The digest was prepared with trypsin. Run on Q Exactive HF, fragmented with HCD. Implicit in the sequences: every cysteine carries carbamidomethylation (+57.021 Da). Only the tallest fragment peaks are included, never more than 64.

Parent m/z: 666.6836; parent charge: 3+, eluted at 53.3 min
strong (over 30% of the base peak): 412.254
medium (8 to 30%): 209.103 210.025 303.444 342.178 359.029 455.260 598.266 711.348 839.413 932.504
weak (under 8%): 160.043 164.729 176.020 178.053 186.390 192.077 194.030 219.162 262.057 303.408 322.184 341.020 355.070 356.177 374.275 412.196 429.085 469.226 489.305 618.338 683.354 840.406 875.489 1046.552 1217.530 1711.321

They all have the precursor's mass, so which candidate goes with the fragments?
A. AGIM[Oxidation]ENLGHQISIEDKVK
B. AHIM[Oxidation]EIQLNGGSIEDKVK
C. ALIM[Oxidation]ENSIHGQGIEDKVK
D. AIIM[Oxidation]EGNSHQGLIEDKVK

B = AHIM[Oxidation]EIQLNGGSIEDKVK. Match counts for b and y ions: 3 for A, 13 for B, 3 for C and 3 for D.

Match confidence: almost certain, 99%
Labelled peaks: 711.348 b(6), 839.413 b(7), 598.266 b(5), 932.504 y(9), 209.103 b(2), 342.178 int(LNGG), 1046.552 y(10), 356.177 b(6)^2, 875.489 y(8), 489.305 y(4), 374.275 y(3), 618.338 y(5), 469.226 b(4), 683.354 a(6), 322.184 b(3)